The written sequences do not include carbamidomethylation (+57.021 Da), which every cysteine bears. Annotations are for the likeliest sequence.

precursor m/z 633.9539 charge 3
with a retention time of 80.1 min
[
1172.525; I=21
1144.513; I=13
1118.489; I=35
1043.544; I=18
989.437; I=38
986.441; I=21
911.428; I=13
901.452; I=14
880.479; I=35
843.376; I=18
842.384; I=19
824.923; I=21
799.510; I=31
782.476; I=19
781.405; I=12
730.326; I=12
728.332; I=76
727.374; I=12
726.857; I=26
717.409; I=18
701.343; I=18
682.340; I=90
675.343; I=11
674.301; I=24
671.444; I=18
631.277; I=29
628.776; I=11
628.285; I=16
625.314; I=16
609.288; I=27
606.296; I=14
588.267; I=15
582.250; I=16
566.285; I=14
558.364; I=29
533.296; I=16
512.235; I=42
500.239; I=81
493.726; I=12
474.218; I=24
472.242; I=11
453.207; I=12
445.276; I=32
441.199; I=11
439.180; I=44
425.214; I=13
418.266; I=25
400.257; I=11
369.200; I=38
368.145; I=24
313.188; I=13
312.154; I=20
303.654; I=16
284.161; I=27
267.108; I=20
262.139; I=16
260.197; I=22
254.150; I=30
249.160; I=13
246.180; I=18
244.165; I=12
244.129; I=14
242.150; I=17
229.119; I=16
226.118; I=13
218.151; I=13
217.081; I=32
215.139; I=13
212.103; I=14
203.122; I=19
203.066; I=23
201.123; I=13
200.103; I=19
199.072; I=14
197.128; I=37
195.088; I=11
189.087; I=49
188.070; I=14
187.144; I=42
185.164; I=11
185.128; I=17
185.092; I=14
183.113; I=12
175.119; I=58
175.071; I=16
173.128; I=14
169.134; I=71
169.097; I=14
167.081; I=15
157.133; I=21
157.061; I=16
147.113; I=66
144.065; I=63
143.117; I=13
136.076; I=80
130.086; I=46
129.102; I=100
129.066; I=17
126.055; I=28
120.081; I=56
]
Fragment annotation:
* 175.119 = y1 +R
* 369.200 = y3 +GH
* 500.239 = y4 +M
* 631.277 = y5 +M
* 728.332 = y6 +P
* 842.384 = y7 +N
* 989.437 = y8 +F
* 1118.489 = y9 +E
* 628.285 = y10^2 +H
* 217.081 = b2 +DT
* 911.428 = b8
* 1172.525 = b10 +FN
* 199.072 = b2-18
* 312.154 = b3-18
* 189.087 = a2
* 453.207 = internal DSLH
* 120.081 = imm. F
Plausible peptides:
* DTIDSLHEFNPMMGHR: near certain
Chemical formula: C80H122N24O26S2
Calculated monoisotopic mass: 1898.8404 Da
Mass error: -0.3 ppm
Matched intensity: 24%
Observed mass: 1898.840 Da

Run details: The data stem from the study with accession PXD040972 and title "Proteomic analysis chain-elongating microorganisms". Conditions of this sample: organism: Clostridium kluyveri-dominated enrichment culture; material: cell pellet; medium: mineral medium. The proteins were cleaved with trypsin. Mass spectrometer Q Exactive, fragmentation HCD.